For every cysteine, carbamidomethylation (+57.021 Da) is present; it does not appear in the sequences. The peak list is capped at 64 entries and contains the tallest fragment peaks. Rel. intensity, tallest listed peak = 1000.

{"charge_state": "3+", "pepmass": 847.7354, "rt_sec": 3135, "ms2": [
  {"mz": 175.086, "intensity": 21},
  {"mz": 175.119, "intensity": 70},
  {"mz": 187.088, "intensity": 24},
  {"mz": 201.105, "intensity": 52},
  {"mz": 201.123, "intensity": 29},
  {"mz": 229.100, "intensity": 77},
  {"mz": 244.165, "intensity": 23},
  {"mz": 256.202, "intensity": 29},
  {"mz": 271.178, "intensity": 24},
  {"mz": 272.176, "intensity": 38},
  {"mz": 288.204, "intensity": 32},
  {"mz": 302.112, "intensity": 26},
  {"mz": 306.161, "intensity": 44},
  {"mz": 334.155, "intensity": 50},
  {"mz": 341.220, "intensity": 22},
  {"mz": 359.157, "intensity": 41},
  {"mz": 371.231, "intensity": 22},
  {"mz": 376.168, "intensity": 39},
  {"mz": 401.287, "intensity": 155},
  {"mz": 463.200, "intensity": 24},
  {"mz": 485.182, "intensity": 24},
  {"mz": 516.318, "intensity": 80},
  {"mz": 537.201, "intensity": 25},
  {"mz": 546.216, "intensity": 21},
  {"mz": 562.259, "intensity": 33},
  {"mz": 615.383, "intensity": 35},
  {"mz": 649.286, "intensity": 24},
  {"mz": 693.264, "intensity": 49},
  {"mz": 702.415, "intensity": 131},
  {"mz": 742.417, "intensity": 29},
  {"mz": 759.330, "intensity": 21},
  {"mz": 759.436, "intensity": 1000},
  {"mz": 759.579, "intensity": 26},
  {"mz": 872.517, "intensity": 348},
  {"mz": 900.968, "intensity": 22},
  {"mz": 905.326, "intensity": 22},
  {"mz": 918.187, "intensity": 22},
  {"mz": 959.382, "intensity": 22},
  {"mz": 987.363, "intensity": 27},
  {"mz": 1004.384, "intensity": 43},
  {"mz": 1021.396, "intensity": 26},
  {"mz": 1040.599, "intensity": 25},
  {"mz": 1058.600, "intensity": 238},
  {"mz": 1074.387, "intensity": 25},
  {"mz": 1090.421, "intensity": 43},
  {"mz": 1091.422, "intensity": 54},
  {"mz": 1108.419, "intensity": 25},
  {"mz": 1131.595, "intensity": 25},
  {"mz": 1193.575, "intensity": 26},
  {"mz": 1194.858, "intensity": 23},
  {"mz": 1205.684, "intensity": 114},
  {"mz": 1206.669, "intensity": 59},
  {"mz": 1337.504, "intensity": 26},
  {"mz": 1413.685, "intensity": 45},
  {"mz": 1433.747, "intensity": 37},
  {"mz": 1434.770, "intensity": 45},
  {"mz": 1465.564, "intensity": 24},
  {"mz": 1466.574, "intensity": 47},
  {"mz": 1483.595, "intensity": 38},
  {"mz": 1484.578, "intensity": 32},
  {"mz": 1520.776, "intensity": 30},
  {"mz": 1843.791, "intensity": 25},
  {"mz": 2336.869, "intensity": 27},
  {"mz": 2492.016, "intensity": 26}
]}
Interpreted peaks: y1 = 175.119, y2 = 288.204, y3 = 401.287, y4 = 516.318, y5 = 615.383, y6 = 702.415, y7 = 759.436, y8 = 872.517, y9 = 1058.600, y10 = 1205.684, y12 = 1433.747, y13 = 1520.776, b2 = 302.112, b5 = 693.264, b9 = 1021.396, b10 = 1108.419, b13 = 1483.595, y2-NH3 = 271.178, y7-NH3 = 742.417, y9-H2O = 1040.599, b9-NH3 = 1004.384, b10-H2O = 1090.421, b10-NH3 = 1091.422, b13-H2O = 1465.564, b13-NH3 = 1466.574, int. PM-CO = 201.105, int. PM = 229.100, int. FW-CO = 306.161, int. FW = 334.155, int. DGVS = 359.157, int. PMF = 376.168, int. SPMF = 463.200
Sequence: WDNNYGDGVSPMFWIGSVDILR (near certain, 99%)
PTMs: none | Elemental formula: C116H165N29O34S | Precursor error: +1.9 ppm | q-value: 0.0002 | Order taken from the database: W1-D2, N3-Y5, G6-V9, P11-M12

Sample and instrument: The sample was taken from Sus scrofa domesticus. Conditions of this sample: material: decellularized heart extracellular matrix hydrogel. Enzyme used for proteolysis: trypsin. Note that the data were acquired on Q Exactive HF with HCD fragmentation.